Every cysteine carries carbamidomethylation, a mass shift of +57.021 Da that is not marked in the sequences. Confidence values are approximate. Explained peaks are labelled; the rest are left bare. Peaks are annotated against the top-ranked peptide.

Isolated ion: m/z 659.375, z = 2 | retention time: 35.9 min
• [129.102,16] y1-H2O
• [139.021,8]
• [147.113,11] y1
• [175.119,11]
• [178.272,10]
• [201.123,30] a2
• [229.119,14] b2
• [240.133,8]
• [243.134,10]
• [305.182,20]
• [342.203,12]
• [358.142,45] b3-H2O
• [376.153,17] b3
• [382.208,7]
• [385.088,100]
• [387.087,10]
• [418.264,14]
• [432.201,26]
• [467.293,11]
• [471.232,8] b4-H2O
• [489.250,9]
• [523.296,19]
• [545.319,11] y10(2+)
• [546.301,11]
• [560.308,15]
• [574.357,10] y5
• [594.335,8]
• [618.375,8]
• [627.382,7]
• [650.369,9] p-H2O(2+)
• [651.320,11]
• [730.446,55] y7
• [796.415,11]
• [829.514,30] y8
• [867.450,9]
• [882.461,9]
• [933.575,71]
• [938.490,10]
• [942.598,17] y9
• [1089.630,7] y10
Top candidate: EVM[Oxidation]IVGVGEKIK - 99%
Molecular formula: C58H104N14O18S; Source protein: ATP synthase F(1) complex subunit gamma, mitochondrial (Atp5f1c, Q91VR2); Protein positions: 127-138; Measured neutral mass: 1316.735 Da; Order not fixed by the main ion series: E1-V2, G6-V7, G8-I11

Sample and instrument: This sample is of Mus musculus origin. Sample conditions: material: kidney; time: adult; extract: 80S ribosome (monosome) proteins. Protease: trypsin. Instrument = Orbitrap Fusion Lumos; fragmentation = HCD.